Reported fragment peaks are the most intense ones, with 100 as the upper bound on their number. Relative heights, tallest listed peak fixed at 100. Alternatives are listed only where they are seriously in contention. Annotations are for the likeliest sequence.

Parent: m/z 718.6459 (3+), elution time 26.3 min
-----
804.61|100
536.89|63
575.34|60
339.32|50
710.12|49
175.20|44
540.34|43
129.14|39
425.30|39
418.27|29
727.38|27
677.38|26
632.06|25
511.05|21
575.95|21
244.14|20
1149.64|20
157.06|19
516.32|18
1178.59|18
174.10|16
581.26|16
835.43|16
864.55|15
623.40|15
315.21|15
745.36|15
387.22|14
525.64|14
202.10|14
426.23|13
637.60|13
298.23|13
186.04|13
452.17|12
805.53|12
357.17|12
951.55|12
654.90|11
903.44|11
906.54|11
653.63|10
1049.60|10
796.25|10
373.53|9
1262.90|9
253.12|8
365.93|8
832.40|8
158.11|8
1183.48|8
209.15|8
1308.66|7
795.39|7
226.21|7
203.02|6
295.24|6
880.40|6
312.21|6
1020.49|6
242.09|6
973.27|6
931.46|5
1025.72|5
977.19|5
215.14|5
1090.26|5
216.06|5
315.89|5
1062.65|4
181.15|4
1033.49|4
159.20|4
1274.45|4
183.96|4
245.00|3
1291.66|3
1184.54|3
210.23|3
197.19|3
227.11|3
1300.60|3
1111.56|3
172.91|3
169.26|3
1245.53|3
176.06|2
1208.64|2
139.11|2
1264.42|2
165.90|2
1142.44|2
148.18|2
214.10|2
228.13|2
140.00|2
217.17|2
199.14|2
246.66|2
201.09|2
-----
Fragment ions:
* 175.20 = y1 +R
* 312.21 = y2 +H
* 425.30 = y3 +I
* 540.34 = y4 +D
* 677.38 = y5 +H
* 339.32 = y5 2+
* 804.61 = y13 2+
* 536.89 = y13 3+
* 575.34 = y14 3+ +D
* 977.19 = y16 2+ +DD
* 1020.49 = y17 2+ +S
* 202.10 = b2 +NS
* 1291.66 = b11
* 295.24 = y2-NH3
* 174.10 = a2
* 157.06 = y1-H2O or y2 2+
* 426.23 = y3 13C
Potential peptides:
* NSDDDPRFDNDSVHDIHR [0.99]
Mods: none; Elemental formula: C87H128N30O35; Monoisotopic mass: 2152.9158 Da; Share of listed intensity explained: 40%; Protein: Alpha-glucosidase (MSMEI_4579, I7GCQ5); Residues: 227-244; Protein's organism: Mycolicibacterium smegmatis; Neutral mass: 2152.916 Da

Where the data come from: Derived from Mycolicibacterium smegmatis. The sample: material: whole cells; medium: Middlebrook 7H9; time: mid-exponential phase (OD600 0.8); genotype: nagA deletion mutant. Proteins were digested with trypsin. The instrument in this experiment was Orbitrap Fusion. Fragment tolerance: 0.5 m/z.